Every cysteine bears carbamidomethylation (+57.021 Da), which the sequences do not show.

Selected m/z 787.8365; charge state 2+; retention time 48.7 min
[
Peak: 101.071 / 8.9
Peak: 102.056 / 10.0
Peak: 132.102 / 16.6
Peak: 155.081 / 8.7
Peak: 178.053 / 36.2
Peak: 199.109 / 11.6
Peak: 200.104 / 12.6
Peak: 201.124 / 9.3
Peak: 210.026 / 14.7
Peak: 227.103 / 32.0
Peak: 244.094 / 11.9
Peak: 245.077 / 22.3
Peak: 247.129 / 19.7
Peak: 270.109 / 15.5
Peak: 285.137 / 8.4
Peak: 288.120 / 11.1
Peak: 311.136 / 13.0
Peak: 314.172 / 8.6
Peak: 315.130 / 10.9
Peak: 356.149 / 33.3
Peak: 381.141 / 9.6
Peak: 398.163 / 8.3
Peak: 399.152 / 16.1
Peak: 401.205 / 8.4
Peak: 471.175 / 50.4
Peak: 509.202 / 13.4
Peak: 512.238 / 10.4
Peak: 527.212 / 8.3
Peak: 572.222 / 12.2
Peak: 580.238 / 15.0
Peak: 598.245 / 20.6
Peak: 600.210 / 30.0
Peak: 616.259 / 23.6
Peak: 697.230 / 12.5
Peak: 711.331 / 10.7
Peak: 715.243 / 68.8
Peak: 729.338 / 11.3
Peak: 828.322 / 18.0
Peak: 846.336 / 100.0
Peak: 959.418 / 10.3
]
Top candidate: EAQDTALPEEDEDL (probable, 90%)
PTMs: none
Mass error: -3.0 ppm
Backbone bonds with an ion: 4 of 13
Neutral mass: 1573.658 Da
Order not fixed by the main ion series: E1-A6, P8-E12
Identified fragments:
[
Peak: 101.071 / 8.9 (Imm-Q)
Peak: 102.056 / 10.0 (a1+)
Peak: 132.102 / 16.6 (y1+)
Peak: 155.081 / 8.7 (?)
Peak: 178.053 / 36.2 (?)
Peak: 199.109 / 11.6 (?)
Peak: 200.104 / 12.6 (?)
Peak: 201.124 / 9.3 (?)
Peak: 210.026 / 14.7 (?)
Peak: 227.103 / 32.0 (?)
Peak: 244.094 / 11.9 (?)
Peak: 245.077 / 22.3 (?)
Peak: 247.129 / 19.7 (y2+)
Peak: 270.109 / 15.5 (internal DTA-H2O)
Peak: 285.137 / 8.4 (?)
Peak: 288.120 / 11.1 (internal DTA)
Peak: 311.136 / 13.0 (b3-H2O+)
Peak: 314.172 / 8.6 (?)
Peak: 315.130 / 10.9 (internal AQD)
Peak: 356.149 / 33.3 (?)
Peak: 381.141 / 9.6 (?)
Peak: 398.163 / 8.3 (?)
Peak: 399.152 / 16.1 (?)
Peak: 401.205 / 8.4 (internal DTAL)
Peak: 471.175 / 50.4 (?)
Peak: 509.202 / 13.4 (?)
Peak: 512.238 / 10.4 (?)
Peak: 527.212 / 8.3 (b5-H2O+)
Peak: 572.222 / 12.2 (?)
Peak: 580.238 / 15.0 (?)
Peak: 598.245 / 20.6 (b6-H2O+)
Peak: 600.210 / 30.0 (internal PEEDE)
Peak: 616.259 / 23.6 (b6+)
Peak: 697.230 / 12.5 (?)
Peak: 711.331 / 10.7 (b7-H2O+)
Peak: 715.243 / 68.8 (internal PEEDED)
Peak: 729.338 / 11.3 (b7+)
Peak: 828.322 / 18.0 (y7-H2O+)
Peak: 846.336 / 100.0 (y7+)
Peak: 959.418 / 10.3 (y8+)
]

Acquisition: Proteins were cut into peptides with trypsin. Spectra from Q Exactive, fragmentation method HCD.